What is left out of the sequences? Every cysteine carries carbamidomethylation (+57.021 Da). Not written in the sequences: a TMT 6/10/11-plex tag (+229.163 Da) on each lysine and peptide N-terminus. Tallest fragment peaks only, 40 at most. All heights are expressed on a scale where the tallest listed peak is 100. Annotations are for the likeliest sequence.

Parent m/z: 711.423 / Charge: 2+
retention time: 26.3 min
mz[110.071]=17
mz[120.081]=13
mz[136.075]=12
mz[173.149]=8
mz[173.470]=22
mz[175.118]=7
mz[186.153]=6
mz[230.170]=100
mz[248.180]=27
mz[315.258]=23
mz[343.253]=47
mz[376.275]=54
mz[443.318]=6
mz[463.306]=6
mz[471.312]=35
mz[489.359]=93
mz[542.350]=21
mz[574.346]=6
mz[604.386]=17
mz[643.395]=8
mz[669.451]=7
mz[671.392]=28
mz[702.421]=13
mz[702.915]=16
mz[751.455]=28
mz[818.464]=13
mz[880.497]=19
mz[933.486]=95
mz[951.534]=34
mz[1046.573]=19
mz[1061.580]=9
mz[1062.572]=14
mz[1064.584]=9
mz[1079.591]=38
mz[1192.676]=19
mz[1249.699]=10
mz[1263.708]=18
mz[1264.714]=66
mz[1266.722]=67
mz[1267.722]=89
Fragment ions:
- 120.081: imm F
- 230.170: whole tag
- 315.258: a1
- 343.253: b1
- 376.275: y1
- 443.318: a2
- 471.312: b2
- 489.359: y2
- 542.350: b3
- 604.386: y3
- 643.395: a4
- 671.392: b4
- 702.421: precursor-H2O^2
- 702.915: precursor-NH3^2
- 751.455: y4
- 818.464: b5
- 880.497: y5
- 933.486: b6
- 951.534: y6
- 1046.573: b7
- 1061.580: y7-H2O
- 1062.572: y7-NH3
- 1079.591: y7
Proposed peptides:
  LQAEFDLK [99%]
Modified residues: only the fixed ones; Elemental formula: C60[13C]8H110N12[15N]2O18; Monoisotopic mass: 1420.8332 Da; Matched intensity: 65%; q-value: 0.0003; From protein: Protein MLP1 homolog (MLP1, G0SA56); Residues the ladder does not order: none

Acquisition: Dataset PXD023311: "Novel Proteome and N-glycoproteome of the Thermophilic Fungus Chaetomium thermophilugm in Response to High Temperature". Organism(s): Thermochaetoides thermophila. Sample details: strain: CGMCC 3.17990; material: mycelium; medium: CCM medium; time: 3 days growth; temperature: 30, 50 and 55 °C mixed in one TMT set; fraction: 1. The protease here was trypsin. Acquisition: HCD on Q Exactive Plus.